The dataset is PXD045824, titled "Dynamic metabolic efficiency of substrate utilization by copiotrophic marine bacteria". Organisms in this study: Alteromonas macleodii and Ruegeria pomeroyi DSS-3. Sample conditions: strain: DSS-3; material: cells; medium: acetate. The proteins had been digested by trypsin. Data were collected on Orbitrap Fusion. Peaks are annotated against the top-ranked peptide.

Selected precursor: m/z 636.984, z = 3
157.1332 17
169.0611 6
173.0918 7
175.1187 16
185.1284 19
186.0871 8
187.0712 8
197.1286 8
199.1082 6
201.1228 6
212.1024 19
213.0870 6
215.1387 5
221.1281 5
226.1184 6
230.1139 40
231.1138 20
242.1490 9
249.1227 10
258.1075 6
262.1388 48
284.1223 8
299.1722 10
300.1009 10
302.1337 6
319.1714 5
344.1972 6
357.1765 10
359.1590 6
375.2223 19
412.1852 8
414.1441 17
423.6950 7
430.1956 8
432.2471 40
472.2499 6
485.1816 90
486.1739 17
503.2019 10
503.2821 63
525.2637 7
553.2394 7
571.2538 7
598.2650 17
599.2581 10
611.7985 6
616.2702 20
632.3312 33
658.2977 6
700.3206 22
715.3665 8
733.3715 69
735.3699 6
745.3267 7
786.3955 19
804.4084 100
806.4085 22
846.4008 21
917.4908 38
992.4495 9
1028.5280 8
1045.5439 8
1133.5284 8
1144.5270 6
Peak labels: 262.1388 (y2 +DK) | 375.2223 (y3 +I) | 432.2471 (y4 +G) | 503.2821 (y5 +A) | 632.3312 (y6 +E) | 733.3715 (y7 +T) | 804.4084 (y8 +A) | 917.4908 (y9 +I) | 1045.5439 (y10 +Q) | 187.0712 (b2 +EG) | 616.2702 (b6) | 992.4495 (b9 +FTQ) | 715.3665 (y7-H2O) | 786.3955 (y8-H2O) | 1028.5280 (y10-NH3) | 169.0611 (b2-H2O) | 300.1009 (b3-H2O) | 414.1441 (b4-H2O) | 485.1816 (b5-H2O) | 598.2650 (b6-H2O) | 745.3267 (b7-H2O) | 157.1332 (int(AL-CO)) | 173.0918 (int(AT)) | 185.1284 (int(AL)) | 186.0871 (int(NA)) | 212.1024 (int(TQ-H2O)) | 221.1281 (int(FT-CO)) | 230.1139 (int(TQ)) | 231.1138 (int(FT-H2O)) | 242.1490 (int(QI)) | 249.1227 (int(FT)) | 258.1075 (int(EAG)) | 284.1223 (int(ATE-H2O)) | 299.1722 (int(NAL)) | 302.1337 (int(ATE)) | 357.1765 (int(AGID))
Peptide call: EGMNALFTQIATEAGIDK
Match probability: 99%
Share of listed intensity explained: 77%
Backbone bonds with an ion: 11 of 17
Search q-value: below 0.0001
Organism: Ruegeria pomeroyi
Observed mass: 1907.930 Da